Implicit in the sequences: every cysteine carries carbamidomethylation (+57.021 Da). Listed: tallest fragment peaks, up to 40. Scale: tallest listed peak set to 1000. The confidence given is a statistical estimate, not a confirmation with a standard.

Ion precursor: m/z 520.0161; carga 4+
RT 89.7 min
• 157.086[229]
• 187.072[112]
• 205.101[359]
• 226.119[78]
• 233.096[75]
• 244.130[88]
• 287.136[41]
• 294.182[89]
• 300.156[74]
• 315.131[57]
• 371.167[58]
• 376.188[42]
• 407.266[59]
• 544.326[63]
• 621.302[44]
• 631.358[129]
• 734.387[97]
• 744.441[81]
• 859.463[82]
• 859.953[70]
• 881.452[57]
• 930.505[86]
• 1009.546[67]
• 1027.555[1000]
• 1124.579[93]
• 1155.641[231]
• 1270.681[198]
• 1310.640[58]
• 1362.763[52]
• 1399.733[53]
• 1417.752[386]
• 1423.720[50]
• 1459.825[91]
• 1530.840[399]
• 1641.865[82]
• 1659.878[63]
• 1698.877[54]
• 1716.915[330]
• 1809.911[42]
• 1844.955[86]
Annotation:
1027.555  y9
1530.840  y13
1417.752  y12
205.101  a2
1270.681  y11
631.358  y5
187.072  GE internal
294.182  y2
244.130  DK internal
930.505  y8
1844.955  y17
859.463  y7
1641.865  y14-H2O
744.441  y6
233.096  b2
300.156  GEL internal
1009.546  y9-H2O
1659.878  y14
544.326  y4
407.266  y3
315.131  GAGE internal
1698.877  y15-H2O
1399.733  y12-H2O
621.302  PADLSH internal
376.188  LFD internal
Candidate peptides: {"TMGAGELFDKPADLSHLFK": 0.99}
Chemical formula: C94H145N23O28S; Mass error: +0.1 ppm; Matched intensity: 71%; Bonds covered: 13 of 18; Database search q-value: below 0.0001

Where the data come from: Conditions of this sample: organism: Cuerna striata; material: spermatostyles (pooled from several males); extract: SDS-PAGE gel slice, in-gel tryptic digest; fraction: gel slice 3. Proteins were cut into peptides with trypsin. The mass spectrometer used for acquisition was Orbitrap Fusion Lumos.